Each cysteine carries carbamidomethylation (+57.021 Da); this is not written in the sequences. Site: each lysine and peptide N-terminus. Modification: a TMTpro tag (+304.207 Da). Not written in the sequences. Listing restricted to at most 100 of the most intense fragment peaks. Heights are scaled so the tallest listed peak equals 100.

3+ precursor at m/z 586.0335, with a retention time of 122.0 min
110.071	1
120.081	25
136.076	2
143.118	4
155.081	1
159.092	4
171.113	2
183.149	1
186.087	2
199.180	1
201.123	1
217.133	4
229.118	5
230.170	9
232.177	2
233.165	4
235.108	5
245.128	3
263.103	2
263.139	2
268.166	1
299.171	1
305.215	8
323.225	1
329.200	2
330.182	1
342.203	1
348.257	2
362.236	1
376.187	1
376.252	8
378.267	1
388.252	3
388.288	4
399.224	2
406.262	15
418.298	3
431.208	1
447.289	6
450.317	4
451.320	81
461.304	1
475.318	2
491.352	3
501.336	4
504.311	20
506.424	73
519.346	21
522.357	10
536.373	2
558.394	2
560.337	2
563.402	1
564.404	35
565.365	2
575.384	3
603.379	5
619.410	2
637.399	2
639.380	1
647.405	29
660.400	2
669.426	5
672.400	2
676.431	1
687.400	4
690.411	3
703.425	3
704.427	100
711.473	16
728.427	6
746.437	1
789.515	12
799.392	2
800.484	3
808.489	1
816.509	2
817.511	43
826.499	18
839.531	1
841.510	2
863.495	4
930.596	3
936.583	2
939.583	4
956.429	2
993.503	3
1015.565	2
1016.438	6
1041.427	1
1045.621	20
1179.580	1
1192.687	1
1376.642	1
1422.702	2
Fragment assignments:
y1 +K 451.32
y2 +I 564.40
y3 +F 711.47
y4 +D 826.50
y5 +I 939.58
b1 +T 406.26
b2 +I 519.35
b3 +Q 647.41
b4 +G 704.43
b5 +L 817.51
b6 +I 930.60
b7 +D 1045.62
b8 +F 1192.69
y4-H2O 808.49
b2-H2O 501.34
b4-NH3 687.40
b5-NH3 800.48
a1 378.27
a2 491.35
a3 619.41
a4 676.43
a5 789.52
internal GL-CO 143.12
internal GL 171.11
internal QG 186.09
internal ID-CO 201.12
internal ID 229.12
internal DF-CO 235.11
internal DF 263.10
internal IQG 299.17
internal LID 342.20
internal IDF 376.19
internal GLID 399.22
imm F 120.08
intact tag 305.22
ID: TIQGLIDFIK (99%)
Modified residues: only the fixed ones
Elemental formula: C70[13C]14H140N14[15N]4O21
Theoretical neutral mass: 1755.0792 Da
Precursor mass error: -0.3 ppm
Share of listed intensity explained: 66%
Bond coverage: 9 of 9
Protein match: Ubiquitin-like protein ATG12 (Atg12, Q9CQY1)
Precursor neutral mass: 1755.079 Da
Order not fixed by the main ion series: none

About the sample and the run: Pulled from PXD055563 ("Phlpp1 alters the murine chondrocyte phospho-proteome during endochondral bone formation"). Species of origin: Mus musculus. The sample: material: chondrocytes; extract: total protein (unenriched); fraction: 08. Digestion enzyme: trypsin. The instrument used was Orbitrap Fusion Lumos.